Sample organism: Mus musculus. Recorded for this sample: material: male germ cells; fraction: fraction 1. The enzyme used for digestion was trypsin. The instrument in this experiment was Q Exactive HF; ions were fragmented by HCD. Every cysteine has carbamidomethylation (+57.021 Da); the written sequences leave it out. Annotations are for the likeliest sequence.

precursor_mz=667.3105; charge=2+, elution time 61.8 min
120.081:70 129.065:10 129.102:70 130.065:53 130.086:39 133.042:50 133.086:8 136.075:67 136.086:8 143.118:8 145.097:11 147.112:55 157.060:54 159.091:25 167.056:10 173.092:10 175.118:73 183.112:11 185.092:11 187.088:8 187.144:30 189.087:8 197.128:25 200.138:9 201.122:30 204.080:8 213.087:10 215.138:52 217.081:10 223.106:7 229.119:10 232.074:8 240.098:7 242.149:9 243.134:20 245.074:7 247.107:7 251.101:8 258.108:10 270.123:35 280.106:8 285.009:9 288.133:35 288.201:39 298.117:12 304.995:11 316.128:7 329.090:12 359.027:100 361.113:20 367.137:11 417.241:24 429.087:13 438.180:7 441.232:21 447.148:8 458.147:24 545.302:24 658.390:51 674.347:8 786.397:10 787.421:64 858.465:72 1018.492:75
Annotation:
133.042,imm(C(cam))
159.091,imm(W)
175.118,y1
288.133,a2
288.201,y2
298.117,b2-H2O
316.128,b2
361.113,internal-CAE
417.241,y3
458.147,b3-H2O
545.302,y4
658.390,y5
787.421,y6
858.465,y7
1018.492,y8
Call: EWCAELQELR
Probability: 99%
Modifications: only the fixed ones
Mass error: -5.1 ppm
Matched intensity: 37%
Bond coverage: 8 of 9
Protein match: Serine-protein kinase ATM (Atm, Q62388)
Residues: 2096-2105
Taxon: Mus musculus
Measured neutral mass: 1332.606 Da
Stretches of unproven order: E1-W2